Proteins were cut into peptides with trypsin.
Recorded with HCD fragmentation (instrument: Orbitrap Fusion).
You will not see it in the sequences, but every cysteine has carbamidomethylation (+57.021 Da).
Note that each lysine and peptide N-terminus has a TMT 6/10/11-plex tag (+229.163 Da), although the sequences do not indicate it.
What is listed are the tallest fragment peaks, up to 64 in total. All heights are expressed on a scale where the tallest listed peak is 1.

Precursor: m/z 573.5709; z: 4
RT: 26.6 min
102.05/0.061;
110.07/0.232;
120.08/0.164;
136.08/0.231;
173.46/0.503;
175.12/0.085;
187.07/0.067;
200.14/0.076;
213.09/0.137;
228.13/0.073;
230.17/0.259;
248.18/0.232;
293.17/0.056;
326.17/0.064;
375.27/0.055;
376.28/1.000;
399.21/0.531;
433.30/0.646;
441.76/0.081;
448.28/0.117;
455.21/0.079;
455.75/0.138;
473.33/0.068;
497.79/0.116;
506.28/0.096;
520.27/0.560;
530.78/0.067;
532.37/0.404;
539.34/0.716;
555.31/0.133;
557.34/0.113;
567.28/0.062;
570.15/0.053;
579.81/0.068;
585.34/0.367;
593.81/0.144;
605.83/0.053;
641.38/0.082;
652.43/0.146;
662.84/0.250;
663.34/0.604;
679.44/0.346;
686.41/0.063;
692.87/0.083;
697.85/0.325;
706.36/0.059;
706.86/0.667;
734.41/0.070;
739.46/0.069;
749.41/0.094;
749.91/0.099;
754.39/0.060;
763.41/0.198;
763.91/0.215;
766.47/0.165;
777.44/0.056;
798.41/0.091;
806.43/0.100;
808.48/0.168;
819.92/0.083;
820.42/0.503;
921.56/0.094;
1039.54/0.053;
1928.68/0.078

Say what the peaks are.
376.28: y1
539.34: y2
652.43: y3
766.47: y4
506.28: b2
497.79: b4 2+
555.31: b5 2+
605.83: b6 2+
663.34: b7 2+
706.86: b8 2+
763.41: b9 2+
820.42: b10 2+
697.85: b8-H2O 2+
754.39: b9-H2O 2+
200.14: IN-CO internal
228.13: IN internal
102.05: Imm-E
120.08: Imm-F
136.08: Imm-Y
230.17: cleaved tag
763.91: b9 2+ isotope

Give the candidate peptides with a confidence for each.
EFMKDTDSINLYK (confident, 99%)